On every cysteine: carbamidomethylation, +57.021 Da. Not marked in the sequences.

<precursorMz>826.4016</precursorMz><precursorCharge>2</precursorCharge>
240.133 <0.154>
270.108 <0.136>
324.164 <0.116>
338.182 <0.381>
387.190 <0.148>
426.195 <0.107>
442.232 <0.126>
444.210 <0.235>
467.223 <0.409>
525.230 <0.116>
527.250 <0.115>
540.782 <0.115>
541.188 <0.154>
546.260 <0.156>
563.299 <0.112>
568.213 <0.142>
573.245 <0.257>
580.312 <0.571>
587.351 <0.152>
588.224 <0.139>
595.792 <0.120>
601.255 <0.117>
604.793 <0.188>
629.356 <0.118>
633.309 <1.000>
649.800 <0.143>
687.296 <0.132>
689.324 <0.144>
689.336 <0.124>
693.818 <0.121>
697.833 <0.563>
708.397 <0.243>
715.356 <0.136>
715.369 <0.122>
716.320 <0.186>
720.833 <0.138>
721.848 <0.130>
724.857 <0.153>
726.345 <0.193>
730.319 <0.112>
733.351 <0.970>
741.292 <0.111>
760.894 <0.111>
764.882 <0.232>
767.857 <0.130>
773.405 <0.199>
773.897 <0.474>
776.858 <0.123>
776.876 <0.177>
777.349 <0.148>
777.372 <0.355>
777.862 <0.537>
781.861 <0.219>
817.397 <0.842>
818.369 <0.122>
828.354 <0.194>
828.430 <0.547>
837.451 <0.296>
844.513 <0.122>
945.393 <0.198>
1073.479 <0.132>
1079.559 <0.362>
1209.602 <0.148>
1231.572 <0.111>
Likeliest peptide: ISADGENQEKIEYR, very strong
Modifications: none
Monoisotopic mass: 1650.7849 Da
Matched intensity: 37%
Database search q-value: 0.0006
Neutral mass: 1650.789 Da
Residues the ladder does not order: I1-S2, A3-D4, Y13-R14
Fragment matches:
y2: 338.182
y3: 467.223
y4: 580.312
y5: 708.397
y6: 837.451
y8: 1079.559
y9^2: 604.793
y10^2: 633.309
y12^2: 726.345
b4: 387.190
b5: 444.210
b6: 573.245
b7: 687.296
y9-H2O^2: 595.792
b5-H2O: 426.195
precursor-H2O^2: 817.397

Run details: Species: Adineta vaga. Sample details: material: whole animal soluble protein extract. The protease here was trypsin. Recorded on timsTOF Pro.